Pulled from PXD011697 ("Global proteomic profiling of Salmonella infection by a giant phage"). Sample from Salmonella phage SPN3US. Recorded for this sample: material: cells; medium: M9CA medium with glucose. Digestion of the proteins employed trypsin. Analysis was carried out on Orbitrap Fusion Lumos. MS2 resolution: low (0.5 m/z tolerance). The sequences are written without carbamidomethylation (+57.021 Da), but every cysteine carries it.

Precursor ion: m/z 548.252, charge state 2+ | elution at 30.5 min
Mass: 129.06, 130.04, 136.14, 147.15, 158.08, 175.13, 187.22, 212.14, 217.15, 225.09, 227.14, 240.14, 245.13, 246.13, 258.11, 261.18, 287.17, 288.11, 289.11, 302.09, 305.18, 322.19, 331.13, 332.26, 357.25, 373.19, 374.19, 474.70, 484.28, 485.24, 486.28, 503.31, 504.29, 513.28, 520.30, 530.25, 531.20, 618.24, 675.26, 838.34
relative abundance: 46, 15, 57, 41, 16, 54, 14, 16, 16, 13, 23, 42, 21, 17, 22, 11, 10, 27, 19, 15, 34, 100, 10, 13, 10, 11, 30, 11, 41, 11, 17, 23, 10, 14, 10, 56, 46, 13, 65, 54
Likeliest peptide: EQYGDEQVK (99%)
Modified residues: none | Formula: C46H70N12O19 | Matched intensity: 40% | Backbone bonds with an ion: 7 of 8 | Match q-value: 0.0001 | Order not fixed by the main ion series: E1-Q2
Interpreted peaks: {"y6": 675.26, "imm(Y)": 136.14, "y7": 838.34, "y1-H2O": 129.06, "b2-H2O": 240.14, "y1": 147.15, "y3": 374.19, "y4": 503.31, "b2": 258.11, "y2": 246.13, "y5": 618.24, "y4 13C": 504.29, "y3-NH3": 357.25}